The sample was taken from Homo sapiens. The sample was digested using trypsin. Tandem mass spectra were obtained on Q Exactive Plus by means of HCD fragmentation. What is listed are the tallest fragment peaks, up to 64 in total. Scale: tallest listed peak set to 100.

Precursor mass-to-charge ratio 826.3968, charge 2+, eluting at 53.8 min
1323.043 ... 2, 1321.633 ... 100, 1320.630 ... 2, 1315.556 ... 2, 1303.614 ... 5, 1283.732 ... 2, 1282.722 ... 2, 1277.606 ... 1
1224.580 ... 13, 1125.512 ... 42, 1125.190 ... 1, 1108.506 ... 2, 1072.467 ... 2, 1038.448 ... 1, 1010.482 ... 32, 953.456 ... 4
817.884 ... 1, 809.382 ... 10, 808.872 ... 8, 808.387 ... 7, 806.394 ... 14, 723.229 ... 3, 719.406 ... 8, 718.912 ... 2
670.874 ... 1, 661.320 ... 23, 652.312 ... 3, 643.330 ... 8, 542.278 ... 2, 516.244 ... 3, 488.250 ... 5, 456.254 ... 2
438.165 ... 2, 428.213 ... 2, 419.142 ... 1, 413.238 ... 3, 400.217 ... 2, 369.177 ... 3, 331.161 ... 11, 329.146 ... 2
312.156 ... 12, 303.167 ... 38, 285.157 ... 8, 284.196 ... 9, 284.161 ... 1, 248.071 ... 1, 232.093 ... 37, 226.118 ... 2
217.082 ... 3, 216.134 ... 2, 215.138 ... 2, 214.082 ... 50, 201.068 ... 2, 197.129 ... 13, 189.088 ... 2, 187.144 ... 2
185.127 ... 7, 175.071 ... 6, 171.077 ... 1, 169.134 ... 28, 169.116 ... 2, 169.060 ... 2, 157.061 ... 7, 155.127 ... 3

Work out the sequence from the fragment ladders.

The precursor m/z of 826.3968 at charge 2+ translates to a neutral mass of 1650.779 Da.

Take water plus a proton (19.018) as the start and read the y series from the C-terminus:
y1 185.127: +166.109 = R(+10.01)
y2 284.196: +99.069 = V
y3 413.238: +129.042 = E
y4 542.278: +129.040 = E
y5 643.330: +101.052 = T
y6 806.394: +163.064 = Y
y7 953.456: +147.062 = F
y8 1010.482: +57.026 = G
y9 1125.512: +115.030 = D
y10 1224.580: +99.068 = V
y11 1321.633: +97.053 = P
Last y ion to MH+: 330.15 = residues not identified by this step

b-ion ladder, read starting at the N-terminus, from a single proton (1.007):
b2 175.071: +174.064 = a mass that would fit A + C, or S + S
b3 232.093: +57.022 = G
b4 331.161: +99.068 = V
b5 428.213: +97.052 = P

From these steps alone: [174.064]GVPVDGFYTEEVR[Label:13C(6)15N(4)].

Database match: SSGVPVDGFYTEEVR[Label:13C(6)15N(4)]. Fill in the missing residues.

Gap 174.064 -> SS (174.064)
Its calculated mass is 1650.776 Da, and the precursor gives 1650.779.

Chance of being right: 99%
Identified fragments:
m/z 157.061: b2-H2O
m/z 169.134: internal-VP-CO
m/z 175.071: b2
m/z 185.127: y1
m/z 197.129: internal-VP
m/z 214.082: b3-H2O
m/z 232.093: b3
m/z 284.196: y2
m/z 303.167: a4
m/z 312.156: internal-PVD
m/z 331.161: b4
m/z 369.177: internal-PVDG
m/z 400.217: a5
m/z 413.238: y3
m/z 428.213: b5
m/z 516.244: internal-PVDGF
m/z 542.278: y4
m/z 643.330: y5
m/z 652.312: y11-H2O^2+
m/z 661.320: y11^2+
m/z 806.394: y6
m/z 817.884: prec-NH3^2+
m/z 953.456: y7
m/z 1010.482: y8
m/z 1125.512: y9
m/z 1224.580: y10
m/z 1303.614: y11-H2O
m/z 1321.633: y11